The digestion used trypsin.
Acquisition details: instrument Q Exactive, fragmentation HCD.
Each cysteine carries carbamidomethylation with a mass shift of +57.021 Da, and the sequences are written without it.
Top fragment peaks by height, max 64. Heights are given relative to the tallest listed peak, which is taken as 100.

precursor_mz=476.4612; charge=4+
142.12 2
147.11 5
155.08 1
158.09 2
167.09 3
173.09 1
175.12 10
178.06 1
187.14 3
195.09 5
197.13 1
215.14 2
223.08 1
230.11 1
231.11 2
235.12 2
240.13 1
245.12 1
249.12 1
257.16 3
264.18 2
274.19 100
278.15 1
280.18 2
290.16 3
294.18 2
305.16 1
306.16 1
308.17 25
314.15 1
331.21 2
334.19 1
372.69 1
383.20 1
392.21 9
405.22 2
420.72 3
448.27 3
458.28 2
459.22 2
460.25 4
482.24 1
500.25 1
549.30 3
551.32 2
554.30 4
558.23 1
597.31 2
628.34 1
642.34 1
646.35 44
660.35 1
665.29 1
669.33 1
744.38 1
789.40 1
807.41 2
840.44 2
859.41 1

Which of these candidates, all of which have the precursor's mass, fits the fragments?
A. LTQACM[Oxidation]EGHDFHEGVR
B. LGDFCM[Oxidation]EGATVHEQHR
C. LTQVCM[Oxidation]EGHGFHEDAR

Option A: LTQACM[Oxidation]EGHDFHEGVR.

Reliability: high, 99%
Explained peaks: 175.12 [y1], 274.19 [y2], 331.21 [y3], 460.25 [y4], 597.31 [y5], 744.38 [y6], 372.69 [y6++], 859.41 [y7], 665.29 [y11++], 215.14 [b2], 158.09 [y1-NH3], 257.16 [y2-NH3], 197.13 [b2-H2O], 187.14 [a2], 167.09 [internal GH-CO], 195.09 [internal GH], 230.11 [internal TQ]